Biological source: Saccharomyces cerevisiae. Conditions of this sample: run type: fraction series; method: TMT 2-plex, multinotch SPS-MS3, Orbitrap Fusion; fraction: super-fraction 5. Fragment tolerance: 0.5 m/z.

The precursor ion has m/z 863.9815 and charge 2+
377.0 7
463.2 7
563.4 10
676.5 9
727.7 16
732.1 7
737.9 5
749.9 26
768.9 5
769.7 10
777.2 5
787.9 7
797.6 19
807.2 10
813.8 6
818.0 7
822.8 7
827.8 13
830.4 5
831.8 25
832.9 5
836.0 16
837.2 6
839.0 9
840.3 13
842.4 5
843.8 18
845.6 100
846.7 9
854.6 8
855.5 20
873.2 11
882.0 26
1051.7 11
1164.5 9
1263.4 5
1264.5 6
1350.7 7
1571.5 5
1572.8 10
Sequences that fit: {"(tmt)-FSVLC(cam)NSNISK(tmt)": 0.99}
Molecular formula: C70[13C]8H129N17[15N]2O22S
Calculated mass: 1725.9489 Da
Precursor error: -0.3 ppm
Backbone bonds with an ion: 5 of 10
Source protein: Exosome complex exonuclease RRP6 (RRP6, Q12149)
Protein positions: 549-559
Protein's organism: Saccharomyces cerevisiae
Measured neutral mass: 1725.948 Da
Residues whose order the peaks leave open: S2-V3, C5-N6, S7-I9, S10-K11
Peak annotations: 377.0 [b1]; 463.2 [y2]; 563.4 [b3]; 676.5 [b4]; 777.2 [y5]; 1051.7 [y7]; 1164.5 [y8]; 1264.5 [b9]; 1350.7 [y10]